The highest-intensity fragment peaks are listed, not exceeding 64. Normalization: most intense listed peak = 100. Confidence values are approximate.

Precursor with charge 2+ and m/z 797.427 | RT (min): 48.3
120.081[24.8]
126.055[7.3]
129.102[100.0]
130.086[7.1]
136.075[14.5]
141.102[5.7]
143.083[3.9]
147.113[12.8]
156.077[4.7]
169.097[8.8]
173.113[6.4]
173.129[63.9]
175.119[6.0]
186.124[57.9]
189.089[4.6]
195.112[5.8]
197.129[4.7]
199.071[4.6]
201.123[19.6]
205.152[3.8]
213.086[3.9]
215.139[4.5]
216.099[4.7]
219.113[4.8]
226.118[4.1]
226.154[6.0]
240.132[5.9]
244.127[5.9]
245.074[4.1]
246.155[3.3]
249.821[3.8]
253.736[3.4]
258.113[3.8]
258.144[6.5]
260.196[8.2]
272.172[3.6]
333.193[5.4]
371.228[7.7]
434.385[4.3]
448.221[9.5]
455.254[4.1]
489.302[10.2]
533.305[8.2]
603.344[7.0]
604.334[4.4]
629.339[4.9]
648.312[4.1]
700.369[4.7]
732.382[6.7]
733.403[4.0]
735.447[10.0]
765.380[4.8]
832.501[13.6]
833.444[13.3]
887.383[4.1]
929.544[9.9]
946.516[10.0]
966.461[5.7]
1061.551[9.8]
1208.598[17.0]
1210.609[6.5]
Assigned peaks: 120.081 imm(F), 129.102 y1-H2O, 130.086 y1-NH3, 147.113 y1, 173.129 a2, 201.123 b2, 240.132 b3-H2O, 258.144 b3, 260.196 y2, 333.193 internal-GKF, 371.228 y3-NH3, 448.221 internal-GKFD, 489.302 y4, 533.305 b5, 603.344 y5, 732.382 y6, 833.444 y7, 946.516 y8, 1061.551 y9, 1208.598 y10
Possible peptides:
* TVGKFDITENTQLK (prob. 99%)
PTMs: none | Formula: C70H116N18O24 | Backbone bonds with an ion: 11 of 13 | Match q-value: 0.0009 | Measured neutral mass: 1592.839 Da | Peptide ends: one end was not made by the enzyme | Order taken from the database: T1-V2, T11-Q12

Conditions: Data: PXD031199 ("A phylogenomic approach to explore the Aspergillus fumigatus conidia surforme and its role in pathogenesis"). Recorded for this sample: material: conidial surface peptides (trypsin shaving); medium: potato dextrose agar. Digestion of the proteins employed trypsin. Measured on Q Exactive HF.